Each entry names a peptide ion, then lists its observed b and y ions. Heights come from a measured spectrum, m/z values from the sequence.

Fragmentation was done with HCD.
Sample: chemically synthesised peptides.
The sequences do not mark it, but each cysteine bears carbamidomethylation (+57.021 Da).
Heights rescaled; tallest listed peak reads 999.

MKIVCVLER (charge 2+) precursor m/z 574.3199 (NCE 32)
'175.119': 120 y1;
'260.143': 350 b2;
'304.162': 40 y2;
'373.227': 290 b3;
'417.246': 50 y3;
'472.295': 40 b4;
'508.800': 230 y8 2+;
'516.314': 70 y4;
'676.345': 420 y5;
'775.413': 769 y6;
'888.497': 999 y7;
'1016.592': 80 y8

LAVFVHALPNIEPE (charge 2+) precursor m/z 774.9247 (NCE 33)
'148.060': 50 y1;
'185.128': 30 b2;
'245.113': 999 y2;
'284.197': 20 b3;
'431.265': 30 b4;
'530.334': 20 b5;
'531.808': 10 b10 2+;
'667.393': 80 b6;
'698.336': 10 y6;
'738.430': 180 b7;
'851.514': 220 b8;
'1062.609': 60 b10;
'1175.693': 30 b11;
'1304.736': 80 b12

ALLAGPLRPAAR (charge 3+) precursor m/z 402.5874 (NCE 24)
'175.119': 20 y1;
'185.128': 180 b2;
'298.213': 40 b3;
'390.746': 30 y7 2+;
'414.246': 20 y4;
'419.256': 290 y8 2+;
'454.775': 649 y9 2+;
'511.317': 999 y10 2+;
'567.859': 30 y11 2+

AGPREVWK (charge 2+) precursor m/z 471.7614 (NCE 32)
'129.066': 60 b2;
'147.113': 769 y1;
'305.669': 20 b6 2+;
'333.192': 330 y2;
'382.220': 70 b4;
'398.709': 80 b7 2+;
'407.732': 150 y6 2+;
'432.261': 50 y3;
'436.243': 190 y7 2+;
'511.262': 290 b5;
'561.303': 20 y4;
'610.331': 999 b6;
'796.410': 679 b7;
'871.478': 30 y7

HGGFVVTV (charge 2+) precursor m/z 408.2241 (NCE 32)
'110.071': 220 Imm-H;
'118.086': 260 y1;
'195.088': 190 b2;
'219.134': 519 y2;
'252.109': 100 b3;
'349.685': 20 b7 2+;
'399.178': 609 b4;
'498.246': 999 b5;
'597.314': 300 b6;
'698.362': 20 b7

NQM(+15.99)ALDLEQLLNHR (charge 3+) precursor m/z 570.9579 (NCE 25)
'175.119': 40 y1;
'243.109': 330 b2;
'270.156': 30 y4 2+;
'312.178': 60 y2;
'326.698': 40 y5 2+;
'390.144': 80 b3;
'390.727': 70 y6 2+;
'426.221': 170 y3;
'455.249': 50 y7 2+;
'461.181': 40 b4;
'511.791': 130 y8 2+;
'539.305': 270 y4;
'569.304': 260 y9 2+;
'574.265': 40 b5;
'625.846': 340 y10 2+;
'652.389': 170 y5;
'661.365': 809 y11 2+;
'689.292': 100 b6;
'734.882': 999 y12 2+;
'780.448': 130 y6;
'798.912': 30 y13 2+;
'802.376': 50 b7;
'909.490': 40 y7;
'931.419': 30 b8;
'1022.574': 20 y8;
'1059.478': 30 b9;
'1137.601': 20 y9